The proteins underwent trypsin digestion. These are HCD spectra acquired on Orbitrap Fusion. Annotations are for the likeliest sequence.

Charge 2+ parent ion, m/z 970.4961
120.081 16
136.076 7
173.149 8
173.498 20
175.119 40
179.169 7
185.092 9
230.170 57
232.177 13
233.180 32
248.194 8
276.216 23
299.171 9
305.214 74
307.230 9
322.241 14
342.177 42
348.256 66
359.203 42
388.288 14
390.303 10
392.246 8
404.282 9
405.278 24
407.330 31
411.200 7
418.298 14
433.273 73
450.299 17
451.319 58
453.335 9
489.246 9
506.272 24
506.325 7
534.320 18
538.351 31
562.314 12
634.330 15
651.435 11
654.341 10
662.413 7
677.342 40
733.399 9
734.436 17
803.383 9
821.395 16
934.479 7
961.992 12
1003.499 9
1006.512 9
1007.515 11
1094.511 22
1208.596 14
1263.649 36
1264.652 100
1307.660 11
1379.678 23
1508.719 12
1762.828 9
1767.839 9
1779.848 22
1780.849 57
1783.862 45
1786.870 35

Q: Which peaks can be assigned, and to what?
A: 120.081 immonium F; 175.119 y1+; 305.214 intact tag; 342.177 y3-NH3+; 359.203 y3+; 405.278 a1+; 433.273 b1+; 489.246 y4-NH3+; 506.272 y4+; 534.320 a2+; 562.314 b2+; 634.330 y5+; 677.342 b3+; 733.399 y6+; 803.383 b5-H2O+; 821.395 b5+; 934.479 b6+; 1006.512 y8+; 1007.515 y8+ iso1; 1094.511 b7+; 1263.649 y11+

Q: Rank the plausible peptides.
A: (+304.21)-QEDGSLC(+57.02)LVQFPSR (99%)

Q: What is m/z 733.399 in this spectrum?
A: The m/z 733.399 peak is y6+, meaning the last 6 residues (VQFPSR), charge 1+.

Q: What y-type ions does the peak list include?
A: y1, y3, y4, y5, y6, y8 and y11.